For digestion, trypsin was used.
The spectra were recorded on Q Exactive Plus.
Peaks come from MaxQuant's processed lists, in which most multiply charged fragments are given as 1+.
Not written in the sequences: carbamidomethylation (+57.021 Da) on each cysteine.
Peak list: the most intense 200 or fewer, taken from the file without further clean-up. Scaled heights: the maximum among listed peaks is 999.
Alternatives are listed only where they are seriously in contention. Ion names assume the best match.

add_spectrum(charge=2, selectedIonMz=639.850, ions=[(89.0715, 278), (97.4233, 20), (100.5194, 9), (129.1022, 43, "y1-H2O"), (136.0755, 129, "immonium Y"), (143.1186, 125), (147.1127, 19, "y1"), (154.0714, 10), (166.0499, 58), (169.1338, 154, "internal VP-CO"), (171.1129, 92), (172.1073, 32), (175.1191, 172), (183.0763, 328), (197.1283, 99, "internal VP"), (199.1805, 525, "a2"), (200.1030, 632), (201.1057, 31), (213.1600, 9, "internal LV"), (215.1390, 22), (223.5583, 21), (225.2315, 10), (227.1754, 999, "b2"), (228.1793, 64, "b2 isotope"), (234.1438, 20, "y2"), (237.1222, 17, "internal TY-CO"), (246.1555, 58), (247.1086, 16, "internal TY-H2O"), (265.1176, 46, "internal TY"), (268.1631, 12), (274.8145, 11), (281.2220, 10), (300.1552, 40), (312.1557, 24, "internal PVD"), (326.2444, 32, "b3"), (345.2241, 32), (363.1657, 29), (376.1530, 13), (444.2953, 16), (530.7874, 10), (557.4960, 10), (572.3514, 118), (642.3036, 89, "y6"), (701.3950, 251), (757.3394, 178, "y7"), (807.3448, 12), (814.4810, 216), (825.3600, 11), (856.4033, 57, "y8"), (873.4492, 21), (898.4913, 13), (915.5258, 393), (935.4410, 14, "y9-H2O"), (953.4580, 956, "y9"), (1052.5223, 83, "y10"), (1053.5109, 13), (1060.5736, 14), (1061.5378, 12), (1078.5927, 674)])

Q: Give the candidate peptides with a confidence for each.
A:
1. ILVPVDGSTYSK - 98%